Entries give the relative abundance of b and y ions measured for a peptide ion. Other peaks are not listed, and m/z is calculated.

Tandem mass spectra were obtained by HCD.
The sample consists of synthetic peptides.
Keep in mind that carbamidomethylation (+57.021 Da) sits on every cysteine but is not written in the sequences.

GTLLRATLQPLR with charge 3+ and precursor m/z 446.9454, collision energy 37
```
'159.08' '0.14' = b2
'175.12' '0.64' = y1
'193.13' '0.09' = y3²⁺
'271.18' '0.09' = b5²⁺
'272.16' '0.02' = b3
'288.20' '0.11' = y2
'306.70' '0.01' = b6²⁺
'313.70' '0.01' = y5²⁺
'385.26' '1.00' = y3
'413.76' '0.01' = b8²⁺
'477.79' '0.09' = b9²⁺
'477.80' '0.09' = y8²⁺
'513.31' '0.16' = y4
'534.34' '0.41' = y9²⁺
'541.35' '0.06' = b5
'582.86' '0.05' = b11²⁺
'590.88' '0.53' = y10²⁺
'612.38' '0.04' = b6
'626.40' '0.08' = y5
'641.40' '0.02' = y11²⁺
'713.43' '0.11' = b7
'727.45' '0.05' = y6
'826.51' '0.06' = b8
'954.57' '0.01' = b9
'954.58' '0.01' = y8
```

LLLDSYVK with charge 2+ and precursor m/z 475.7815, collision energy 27
```
'147.11' '0.02' = y1
'227.18' '0.28' = b2
'246.18' '0.03' = y2
'340.26' '0.01' = b3
'362.70' '0.01' = y6²⁺
'409.24' '0.01' = y3
'419.24' '0.02' = y7²⁺
'455.29' '0.01' = b4
'496.28' '0.09' = y4
'611.30' '0.17' = y5
'724.39' '1.00' = y6
'837.47' '0.24' = y7
```

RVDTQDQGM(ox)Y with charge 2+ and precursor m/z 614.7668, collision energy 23
```
'182.08' '0.23' = y1
'256.18' '0.05' = b2
'329.12' '0.23' = y2
'358.17' '0.01' = b6²⁺
'371.20' '0.09' = b3
'386.14' '0.30' = y3
'422.20' '0.03' = b7²⁺
'450.71' '0.45' = b8²⁺
'472.25' '0.08' = b4
'514.20' '0.10' = y4
'524.23' '1.00' = b9²⁺
'600.31' '0.30' = b5
'629.22' '0.14' = y5
'715.34' '0.26' = b6
'757.28' '0.04' = y6
'843.40' '0.58' = b7
'858.33' '0.05' = y7
'900.42' '0.53' = b8
'973.36' '0.03' = y8
'1047.45' '0.35' = b9
```

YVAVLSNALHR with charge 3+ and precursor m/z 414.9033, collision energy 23
```
'156.59' '0.01' = y2²⁺
'175.12' '0.05' = y1
'213.13' '0.01' = y3²⁺
'248.65' '0.01' = y4²⁺
'263.14' '0.23' = b2
'305.67' '0.02' = y5²⁺
'312.18' '0.06' = y2
'334.18' '0.05' = b3
'349.19' '0.06' = y6²⁺
'405.73' '0.30' = y7²⁺
'425.26' '0.06' = y3
'433.24' '0.01' = b4
'455.27' '0.15' = y8²⁺
'490.79' '1.00' = y9²⁺
'496.30' '0.04' = y4
'540.32' '0.14' = y10²⁺
'546.33' '0.01' = b5
'610.34' '0.06' = y5
'633.36' '0.01' = b6
'697.37' '0.18' = y6
'810.46' '0.16' = y7
'909.53' '0.01' = y8
```

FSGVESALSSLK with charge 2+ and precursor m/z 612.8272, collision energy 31
```
'147.11' '0.20' = y1
'235.11' '0.46' = b2
'260.20' '0.06' = y2
'292.13' '0.27' = b3
'347.23' '0.11' = y3
'391.20' '0.09' = b4
'434.26' '0.26' = y4
'520.24' '0.05' = b5
'539.29' '0.05' = y11²⁺
'547.34' '0.11' = y5
'618.38' '0.18' = y6
'705.41' '0.55' = y7
'834.46' '1.00' = y8
'933.53' '0.14' = y9
'990.55' '0.79' = y10
'1077.58' '0.42' = y11
```

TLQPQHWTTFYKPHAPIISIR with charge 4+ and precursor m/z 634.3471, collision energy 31
```
'175.12' '0.20' = y1
'215.14' '0.70' = b2
'343.20' '0.17' = b3
'349.73' '0.18' = y6²⁺
'453.78' '0.09' = y8²⁺
'488.32' '0.19' = y4
'502.31' '0.46' = y9²⁺
'566.35' '0.06' = y10²⁺
'656.36' '0.39' = y16³⁺
'698.46' '1.00' = y6
'721.42' '0.12' = y12²⁺
'731.40' '0.92' = y18³⁺
'769.49' '0.26' = y7
'771.94' '0.20' = y13²⁺
'822.47' '0.29' = y14²⁺
'906.55' '0.16' = y8
'915.51' '0.35' = y15²⁺
'984.04' '0.18' = y16²⁺
'1003.60' '0.72' = y9
```

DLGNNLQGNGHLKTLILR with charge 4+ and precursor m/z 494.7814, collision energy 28
```
'175.12' '0.15' = y1
'229.12' '0.17' = b2
'288.20' '0.07' = y2
'401.29' '0.07' = y3
'497.33' '0.05' = y8²⁺
'514.23' '0.14' = b5
'525.84' '0.08' = y9²⁺
'582.86' '0.07' = y10²⁺
'583.34' '0.08' = y16³⁺
'611.37' '1.00' = y11²⁺
'615.42' '0.16' = y5
'675.40' '0.43' = y12²⁺
'731.95' '0.18' = y13²⁺
'743.51' '0.10' = y6
'788.97' '0.12' = y14²⁺
'856.60' '0.06' = y7
```

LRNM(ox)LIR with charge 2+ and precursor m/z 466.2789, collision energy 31
```
'175.12' '1.00' = y1
'266.14' '0.06' = b4²⁺
'270.19' '0.08' = b2
'288.20' '0.09' = y2
'322.68' '0.06' = b5²⁺
'401.29' '0.09' = y3
'409.74' '0.04' = y6²⁺
'531.27' '0.08' = b4
'548.32' '0.03' = y4
'644.35' '0.24' = b5
'662.37' '0.20' = y5
'757.44' '0.32' = b6
```

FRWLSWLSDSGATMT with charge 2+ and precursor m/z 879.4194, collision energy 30
```
'120.07' '0.14' = y1
'251.11' '0.77' = y2
'304.18' '0.27' = b2
'352.15' '0.15' = y3
'490.26' '0.15' = b3
'495.27' '0.08' = b7²⁺
'603.34' '0.60' = b4
'639.82' '0.10' = b10²⁺
'668.33' '0.11' = b11²⁺
'690.37' '0.53' = b5
'703.85' '0.08' = b12²⁺
'754.37' '0.22' = b13²⁺
'805.89' '0.10' = y14²⁺
'876.45' '0.62' = b6
'989.54' '1.00' = b7
'1076.57' '0.18' = b8
'1191.59' '0.70' = b9
'1278.63' '0.25' = b10
'1335.65' '0.30' = b11
'1406.69' '0.62' = b12
'1507.73' '0.41' = b13
```

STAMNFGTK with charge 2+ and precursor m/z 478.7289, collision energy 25
```
'147.11' '0.03' = y1
'189.09' '0.42' = b2
'248.16' '0.02' = y2
'260.12' '0.06' = b3
'305.18' '0.05' = y3
'349.17' '0.01' = y6²⁺
'384.69' '0.06' = y7²⁺
'391.16' '0.01' = b4
'435.21' '0.07' = y8²⁺
'452.25' '0.06' = y4
'505.21' '0.01' = b5
'566.29' '0.20' = y5
'652.28' '0.01' = b6
'697.33' '0.38' = y6
'709.30' '0.01' = b7
'768.37' '1.00' = y7
'869.42' '0.02' = y8
```

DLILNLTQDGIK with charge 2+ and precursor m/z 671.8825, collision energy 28
```
'147.11' '0.12' = y1
'229.12' '1.00' = b2
'260.20' '0.02' = y2
'317.22' '0.09' = y3
'342.20' '0.92' = b3
'432.25' '0.09' = y4
'444.74' '0.02' = y8²⁺
'455.29' '0.16' = b4
'501.28' '0.08' = y9²⁺
'557.83' '0.11' = y10²⁺
'560.30' '0.13' = y5
'569.33' '0.08' = b5
'661.35' '0.51' = y6
'682.41' '0.09' = b6
'774.44' '0.33' = y7
'888.48' '1.00' = y8
'1001.56' '0.93' = y9
'1114.65' '0.16' = y10
```